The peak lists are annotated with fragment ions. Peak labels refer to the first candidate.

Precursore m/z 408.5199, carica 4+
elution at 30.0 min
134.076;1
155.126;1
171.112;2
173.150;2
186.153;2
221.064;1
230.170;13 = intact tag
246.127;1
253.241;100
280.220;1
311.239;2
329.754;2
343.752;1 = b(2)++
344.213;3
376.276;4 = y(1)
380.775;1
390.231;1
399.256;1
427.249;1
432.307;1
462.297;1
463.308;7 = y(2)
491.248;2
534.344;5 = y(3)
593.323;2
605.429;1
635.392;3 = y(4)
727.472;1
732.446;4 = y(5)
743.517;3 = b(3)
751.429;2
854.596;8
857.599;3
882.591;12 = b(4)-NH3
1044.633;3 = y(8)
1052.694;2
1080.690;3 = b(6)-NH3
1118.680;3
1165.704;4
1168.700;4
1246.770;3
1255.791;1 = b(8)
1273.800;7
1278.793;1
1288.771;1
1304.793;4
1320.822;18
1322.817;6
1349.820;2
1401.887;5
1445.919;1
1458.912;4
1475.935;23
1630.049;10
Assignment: [+229.1629]-K[+229.1629]VGRPTASK[+229.1629]
Est. probability: 99%
Chemical formula: C64[13C]12H134N17[15N]3O18 | Monoisotopic mass: 1630.0499 Da | Intensity explained: 20% | Backbone bonds with an ion: 8 of 8 | Protein match: Nuclear ubiquitous casein and cyclin-dependent kinase substrate 1 (NUCKS1, Q9H1E3) | Residues: 188-196

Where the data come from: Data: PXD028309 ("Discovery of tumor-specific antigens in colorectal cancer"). The sample derives from Homo sapiens. Sample conditions: material: colon tissue (tumor and matched normal adjacent tissue); clinical group: colorectal cancer patient; extract: MHC class I immunoprecipitation (W6/32); tmt channels: normal adjacent tissue (126) and tumor (127N). Protease used: trypsin. Tandem mass spectra were obtained on Orbitrap Exploris 480.